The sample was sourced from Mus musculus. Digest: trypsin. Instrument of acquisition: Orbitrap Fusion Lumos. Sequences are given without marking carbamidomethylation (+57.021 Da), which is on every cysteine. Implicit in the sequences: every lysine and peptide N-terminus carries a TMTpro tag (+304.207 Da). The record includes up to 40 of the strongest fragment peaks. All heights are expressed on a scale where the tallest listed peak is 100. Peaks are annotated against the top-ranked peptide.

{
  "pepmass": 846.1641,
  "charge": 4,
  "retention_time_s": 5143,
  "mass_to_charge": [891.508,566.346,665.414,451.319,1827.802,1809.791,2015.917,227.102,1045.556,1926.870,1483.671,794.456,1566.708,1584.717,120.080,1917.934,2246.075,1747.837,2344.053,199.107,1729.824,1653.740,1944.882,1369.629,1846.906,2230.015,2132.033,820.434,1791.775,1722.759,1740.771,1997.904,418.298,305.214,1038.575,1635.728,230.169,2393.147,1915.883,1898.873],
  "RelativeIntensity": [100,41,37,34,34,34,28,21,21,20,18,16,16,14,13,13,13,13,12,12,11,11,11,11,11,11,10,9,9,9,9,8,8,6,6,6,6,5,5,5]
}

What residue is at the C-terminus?
Lysine (K)

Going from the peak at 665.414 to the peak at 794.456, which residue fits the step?
The spacing of 129.042 matches glutamate (E), whose residue mass is 129.043.

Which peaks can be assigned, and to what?
120.080: imm(F) | 199.107: PE-CO internal | 227.102: PE internal | 305.214: tag ion | 418.298: b1 | 451.319: y1 | 566.346: y2 | 665.414: y3 | 794.456: y4 | 820.434: b5 | 891.508: y5 | 1038.575: y6 | 1045.556: b7-H3PO4 | 1369.629: b9 | 1483.671: b10 | 1566.708: b11-H2O | 1584.717: b11 | 1653.740: b12-H2O | 1740.771: b13-H2O | 1747.837: b14-H3PO4 | 1827.802: b14-H2O | 1846.906: b15-H3PO4 | 1917.934: b16-H3PO4 | 1926.870: b15-H2O | 1944.882: b15 | 1997.904: b16-H2O | 2015.917: b16 | 2132.033: b18-H3PO4 | 2230.015: b18 | 2246.075: b19-H3PO4 | 2344.053: b19 | 2393.147: b20-H3PO4

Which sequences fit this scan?
* ISAEDRS[+79.9663]PENTSSSVAVDNFPEVDK	0.98